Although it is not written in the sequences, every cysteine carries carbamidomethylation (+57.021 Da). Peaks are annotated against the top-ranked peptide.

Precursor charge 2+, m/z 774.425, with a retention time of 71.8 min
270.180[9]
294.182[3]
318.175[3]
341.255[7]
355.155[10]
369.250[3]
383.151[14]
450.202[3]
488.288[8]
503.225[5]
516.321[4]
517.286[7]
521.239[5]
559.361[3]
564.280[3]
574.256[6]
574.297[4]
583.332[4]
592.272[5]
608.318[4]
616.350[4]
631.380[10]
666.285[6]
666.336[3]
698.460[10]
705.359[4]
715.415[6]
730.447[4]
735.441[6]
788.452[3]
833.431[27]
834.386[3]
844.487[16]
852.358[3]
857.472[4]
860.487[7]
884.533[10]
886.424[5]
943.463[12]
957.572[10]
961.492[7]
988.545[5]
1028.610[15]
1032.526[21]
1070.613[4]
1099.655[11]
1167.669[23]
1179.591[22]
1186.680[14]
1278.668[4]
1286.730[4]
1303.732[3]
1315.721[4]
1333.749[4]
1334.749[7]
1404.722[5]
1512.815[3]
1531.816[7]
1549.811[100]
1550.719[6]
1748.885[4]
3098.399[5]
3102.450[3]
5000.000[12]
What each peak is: 294.182 y2+ +FK; 608.318 y4+ +WQ; 833.431 y7+ +GPA; 961.492 y8+ +Q; 1032.526 y9+ +A; 1179.591 y10+ +F; 1278.668 y11+ +V; 270.180 b3+ +VVA; 369.250 b4+ +V; 516.321 b5+ +F; 715.415 b7+ +AQ; 341.255 a4+
Candidate: VVAVFAQGPAWQFK 99%
Modified residues: none
Monoisotopic mass: 1546.8296 Da
Matched intensity: 21%
Backbone bonds with an ion: 7 of 13
Probable second peptide in the scan: MGGHPWWPSLIIR, charge 2, m/z 775.41; its peaks: 383.151 b4+; 666.285 b6+; 698.460 y6+; 852.358 b7+; 884.533 y7+; 1070.613 y8+; 1167.669 y9+

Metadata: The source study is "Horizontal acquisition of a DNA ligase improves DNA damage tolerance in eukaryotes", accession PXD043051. Sample source (organism): Adineta vaga. Sample conditions: material: whole animal soluble protein extract. enzyme=trypsin. Which instrument? timsTOF Pro.